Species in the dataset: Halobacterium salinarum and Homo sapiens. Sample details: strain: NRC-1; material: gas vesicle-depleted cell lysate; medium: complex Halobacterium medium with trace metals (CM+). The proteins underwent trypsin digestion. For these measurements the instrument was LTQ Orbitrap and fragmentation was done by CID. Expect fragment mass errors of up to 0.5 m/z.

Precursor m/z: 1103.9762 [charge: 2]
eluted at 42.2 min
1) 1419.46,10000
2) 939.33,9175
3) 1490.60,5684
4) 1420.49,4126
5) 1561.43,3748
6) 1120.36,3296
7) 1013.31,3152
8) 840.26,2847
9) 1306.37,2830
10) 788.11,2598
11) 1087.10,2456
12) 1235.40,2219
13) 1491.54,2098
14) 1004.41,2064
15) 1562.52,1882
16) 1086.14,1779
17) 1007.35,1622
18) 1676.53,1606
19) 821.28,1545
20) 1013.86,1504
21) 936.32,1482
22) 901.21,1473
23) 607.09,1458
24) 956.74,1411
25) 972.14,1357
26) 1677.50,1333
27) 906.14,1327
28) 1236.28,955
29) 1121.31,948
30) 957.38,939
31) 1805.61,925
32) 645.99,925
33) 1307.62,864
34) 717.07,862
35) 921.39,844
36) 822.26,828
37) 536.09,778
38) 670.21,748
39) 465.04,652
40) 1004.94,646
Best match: VRDDGYDDAIDALAADEGYY
Confidence: 99%
Molecular formula: C95H135N23O38
Error: +1.8 ppm
Explained intensity: 69%
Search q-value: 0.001
Taxon: Halobacterium salinarum
Measured neutral mass: 2205.938 Da
Order not fixed by the main ion series: V1-D7, G18-Y19
Assigned peaks:
1) 1419.46,10000 b13
2) 939.33,9175 ?
3) 1490.60,5684 b14
4) 1420.49,4126 b13 M+1
5) 1561.43,3748 b15
6) 1120.36,3296 b10
7) 1013.31,3152 b19(2+)
8) 840.26,2847 ?
9) 1306.37,2830 b12
10) 788.11,2598 y7
11) 1087.10,2456 y10
12) 1235.40,2219 b11
13) 1491.54,2098 b14 M+1
14) 1004.41,2064 ?
15) 1562.52,1882 b15 M+1
16) 1086.14,1779 ?
17) 1007.35,1622 b9
18) 1676.53,1606 b16
19) 821.28,1545 b7
20) 1013.86,1504 ?
21) 936.32,1482 b8
22) 901.21,1473 y8
23) 607.09,1458 ?
24) 956.74,1411 ?
25) 972.14,1357 y9
26) 1677.50,1333 b16 M+1
27) 906.14,1327 ?
28) 1236.28,955 b11 M+1
29) 1121.31,948 b10 M+1
30) 957.38,939 ?
31) 1805.61,925 b17
32) 645.99,925 y5
33) 1307.62,864 ?
34) 717.07,862 y6
35) 921.39,844 ?
36) 822.26,828 b7 M+1
37) 536.09,778 ?
38) 670.21,748 ?
39) 465.04,652 ?
40) 1004.94,646 ?